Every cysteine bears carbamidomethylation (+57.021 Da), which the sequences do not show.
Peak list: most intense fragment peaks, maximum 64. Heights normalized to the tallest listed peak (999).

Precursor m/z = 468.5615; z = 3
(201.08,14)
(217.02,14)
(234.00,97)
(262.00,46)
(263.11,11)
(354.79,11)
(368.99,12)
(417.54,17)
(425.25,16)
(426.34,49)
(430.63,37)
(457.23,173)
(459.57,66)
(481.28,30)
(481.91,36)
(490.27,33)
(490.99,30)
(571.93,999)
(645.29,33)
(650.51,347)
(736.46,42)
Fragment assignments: 426.34 (y7 2+); 490.27 (y8 2+); 571.93 (y9 2+); 645.29 (y10 2+); 430.63 (y10 3+); 262.00 (b2); 481.28 (y8-H2O 2+); 234.00 (a2)
Peptide: NFYQE[Methyl]HPDLAR
Probability: 85%
Precursor error: -0.2 ppm
Matched intensity: 63%
Backbone bonds with an ion: 4 of 10
Protein match: Probable ATP-dependent RNA helicase DDX5 (DDX5, P17844)
Residues whose order the peaks leave open: E5-R11

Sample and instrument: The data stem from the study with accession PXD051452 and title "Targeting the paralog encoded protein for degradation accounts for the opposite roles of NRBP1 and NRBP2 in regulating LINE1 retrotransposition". The biological material was derived from Homo sapiens. Sample conditions: strain: MCF-7; material: cells; extract: immunoprecipitate, in-gel trypsin digest. The peptides come from proteins digested with trypsin. Fragment m/z values are accurate only to about 0.5.